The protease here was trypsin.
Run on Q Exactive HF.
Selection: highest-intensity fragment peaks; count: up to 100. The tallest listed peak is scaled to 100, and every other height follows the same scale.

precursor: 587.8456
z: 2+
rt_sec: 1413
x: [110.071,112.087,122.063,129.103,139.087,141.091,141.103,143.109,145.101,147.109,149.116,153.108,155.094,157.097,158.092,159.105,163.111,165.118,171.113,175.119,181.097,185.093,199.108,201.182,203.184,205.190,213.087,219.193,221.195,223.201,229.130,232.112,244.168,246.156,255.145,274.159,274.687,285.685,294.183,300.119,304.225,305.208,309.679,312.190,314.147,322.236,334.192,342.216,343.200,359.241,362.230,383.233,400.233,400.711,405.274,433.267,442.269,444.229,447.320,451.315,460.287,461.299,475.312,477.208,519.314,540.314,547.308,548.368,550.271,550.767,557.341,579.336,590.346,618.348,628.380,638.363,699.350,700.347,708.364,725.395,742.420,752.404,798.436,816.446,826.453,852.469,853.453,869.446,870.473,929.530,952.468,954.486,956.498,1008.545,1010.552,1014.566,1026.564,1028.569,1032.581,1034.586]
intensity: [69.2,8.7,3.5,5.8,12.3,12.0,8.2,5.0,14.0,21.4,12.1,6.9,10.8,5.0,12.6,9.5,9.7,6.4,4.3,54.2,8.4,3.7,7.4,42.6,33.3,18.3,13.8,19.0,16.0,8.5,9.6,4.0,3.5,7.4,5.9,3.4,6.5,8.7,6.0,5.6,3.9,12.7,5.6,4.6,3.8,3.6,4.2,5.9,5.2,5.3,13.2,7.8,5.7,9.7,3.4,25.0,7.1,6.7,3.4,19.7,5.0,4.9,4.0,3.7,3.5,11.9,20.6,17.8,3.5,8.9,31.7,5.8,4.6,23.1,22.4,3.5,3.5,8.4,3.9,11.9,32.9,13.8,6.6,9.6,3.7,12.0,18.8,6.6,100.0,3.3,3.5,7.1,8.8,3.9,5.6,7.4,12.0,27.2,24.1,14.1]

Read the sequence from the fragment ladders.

The precursor m/z of 587.8456 at charge 2+ translates to a neutral mass of 1173.677 Da.

y series, C-terminal end first, starting from the mass of water plus a proton (19.018):
y1 175.119: +156.101 = R
y2 246.156: +71.037 = A
y3 359.241: +113.085 = L/I
y4 460.287: +101.046 = T
y5 557.341: +97.054 = P
y6 628.380: +71.039 = A
y7 742.420: +114.040 = N
From the last y ion to the intact peptide (MH+): 432.26 = Q with the terminal +304.21

We read the b series from the N-terminus, starting from a proton (1.007):
b1 433.267: +432.260 = Q with the terminal +304.21
b2 547.308: +114.041 = N
b3 618.348: +71.040 = A
b5 816.446: +198.098 = a mass that would fit P + T
b6 929.530: +113.084 = L/I
From the end of the b ladder to the whole peptide (MH+, less water): 227.14 = a mass that would fit A + R, or L/I + N, or Q + V

The peptide in the match is [+304.2054]-QNAPTLAR, at 1173.677 Da by calculation. These steps cannot tell L from I.

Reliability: 0.99
Fragment assignments: 112.087 is immonium R-NH3, 158.092 is y1-NH3, 175.119 is y1, 229.130 is y2-NH3, 246.156 is y2, 294.183 is PTL-H2O internal, 312.190 is PTL internal, 342.216 is y3-NH3, 359.241 is y3, 405.274 is a1, 433.267 is b1, 442.269 is y4-H2O, 460.287 is y4, 519.314 is a2, 540.314 is y5-NH3, 547.308 is b2, 557.341 is y5, 579.336 is prec-NH3(2+), 590.346 is a3, 618.348 is b3, 628.380 is y6, 725.395 is y7-NH3, 742.420 is y7, 798.436 is b5-H2O, 816.446 is b5, 929.530 is b6